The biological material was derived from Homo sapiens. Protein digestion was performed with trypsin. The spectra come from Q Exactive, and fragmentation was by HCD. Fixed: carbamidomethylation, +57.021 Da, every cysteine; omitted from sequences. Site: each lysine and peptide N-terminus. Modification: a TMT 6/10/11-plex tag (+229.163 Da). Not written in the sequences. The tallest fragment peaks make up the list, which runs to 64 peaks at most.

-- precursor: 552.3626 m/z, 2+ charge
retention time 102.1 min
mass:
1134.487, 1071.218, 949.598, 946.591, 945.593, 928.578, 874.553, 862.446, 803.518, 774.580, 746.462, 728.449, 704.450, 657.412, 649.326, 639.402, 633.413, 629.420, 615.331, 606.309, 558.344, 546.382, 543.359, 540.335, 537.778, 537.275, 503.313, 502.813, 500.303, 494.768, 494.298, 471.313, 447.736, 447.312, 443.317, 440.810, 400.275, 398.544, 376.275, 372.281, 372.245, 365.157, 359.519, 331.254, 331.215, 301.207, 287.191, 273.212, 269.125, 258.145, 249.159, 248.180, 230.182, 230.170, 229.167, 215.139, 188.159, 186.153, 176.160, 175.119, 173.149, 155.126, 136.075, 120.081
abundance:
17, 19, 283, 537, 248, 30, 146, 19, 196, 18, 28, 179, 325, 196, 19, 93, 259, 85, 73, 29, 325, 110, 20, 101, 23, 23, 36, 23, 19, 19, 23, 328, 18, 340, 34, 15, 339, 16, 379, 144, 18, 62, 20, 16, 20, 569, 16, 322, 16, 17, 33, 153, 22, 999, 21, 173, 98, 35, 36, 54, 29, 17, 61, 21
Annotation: 230.170 = whole tag; 258.145 = internal-VAS; 273.212 = a1; 301.207 = b1; 372.281 = a2; 376.275 = y1; 400.275 = b2; 443.317 = a3; 447.312 = y2; 471.313 = b3; 540.335 = b4-H2O; 543.359 = p-H2O^2+; 546.382 = y3; 558.344 = b4; 629.420 = a5; 633.413 = y4; 639.402 = b5-H2O; 657.412 = b5; 704.450 = y5; 728.449 = b6; 803.518 = y6
Proposed sequence: AVASVAK
P(correct): 99%
Close rivals: nothing close
PTMs: only the fixed ones
Molecular formula: C44[13C]8H92N10[15N]2O13
Monoisotopic mass: 1102.7116 Da
Bonds covered: 6 of 6
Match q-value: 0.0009
Protein's organism: Homo sapiens
Stretches of unproven order: none